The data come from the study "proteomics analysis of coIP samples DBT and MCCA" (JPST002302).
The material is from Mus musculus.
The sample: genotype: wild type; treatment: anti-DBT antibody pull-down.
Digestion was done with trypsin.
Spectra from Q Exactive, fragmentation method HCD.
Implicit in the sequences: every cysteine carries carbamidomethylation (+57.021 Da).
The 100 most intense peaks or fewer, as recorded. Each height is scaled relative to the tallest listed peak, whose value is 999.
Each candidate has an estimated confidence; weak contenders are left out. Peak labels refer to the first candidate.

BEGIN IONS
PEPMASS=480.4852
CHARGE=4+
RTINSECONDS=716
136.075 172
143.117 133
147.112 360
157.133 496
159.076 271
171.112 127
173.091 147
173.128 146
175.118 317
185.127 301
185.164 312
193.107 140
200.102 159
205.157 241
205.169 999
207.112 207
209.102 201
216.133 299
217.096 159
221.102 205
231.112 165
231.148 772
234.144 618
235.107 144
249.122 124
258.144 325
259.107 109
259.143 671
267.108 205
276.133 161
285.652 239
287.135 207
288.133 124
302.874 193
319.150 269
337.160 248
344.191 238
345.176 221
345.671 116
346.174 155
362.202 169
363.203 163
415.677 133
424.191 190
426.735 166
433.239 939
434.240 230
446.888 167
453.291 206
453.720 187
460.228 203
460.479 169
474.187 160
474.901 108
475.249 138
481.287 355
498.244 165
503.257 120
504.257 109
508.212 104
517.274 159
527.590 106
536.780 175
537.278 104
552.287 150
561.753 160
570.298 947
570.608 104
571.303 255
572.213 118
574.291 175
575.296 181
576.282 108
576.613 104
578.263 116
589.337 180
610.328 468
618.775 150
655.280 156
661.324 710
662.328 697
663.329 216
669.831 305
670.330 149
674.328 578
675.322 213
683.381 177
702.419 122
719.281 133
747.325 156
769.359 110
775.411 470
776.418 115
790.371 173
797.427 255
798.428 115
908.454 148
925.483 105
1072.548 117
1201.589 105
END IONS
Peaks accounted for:
147.112	y1
173.091	y3-NH3++
216.133	y2-H2O
234.144	y2
259.143	b2-NH3
285.652	y5++
287.135	internal-AQS
337.160	internal-HAQ
344.191	y3-H2O
345.176	y3-NH3
346.174	b3-NH3
362.202	y3
415.677	b7-NH3++
424.191	b7++
433.239	y4
434.240	y4 isotope
446.888	y11+++
503.257	internal-FQNL
517.274	b5-CH4SO
536.780	y9++
537.278	y9++ isotope
552.287	y5-H2O
561.753	b9++
570.298	y5
571.303	y5 isotope
618.775	b10++
669.831	y11++
670.330	y11++ isotope
675.322	b11++
683.381	y6
797.427	y7
798.428	y7 isotope
908.454	y8-NH3
925.483	y8
1072.548	y9
1201.589	y10
Sequences that fit:
  KFSAM[+15.9949]HEFQNLHAQSK (prob. 99%)
Modifications: oxidation on M5
Chemical formula: C84H127N25O25S
Theoretical neutral mass: 1917.9156 Da
Bond coverage: 11 of 15
Source protein: Glycogen [starch] synthase, muscle (Gys1, Q9Z1E4)
Position in protein: 286-301
Observed mass: 1917.912 Da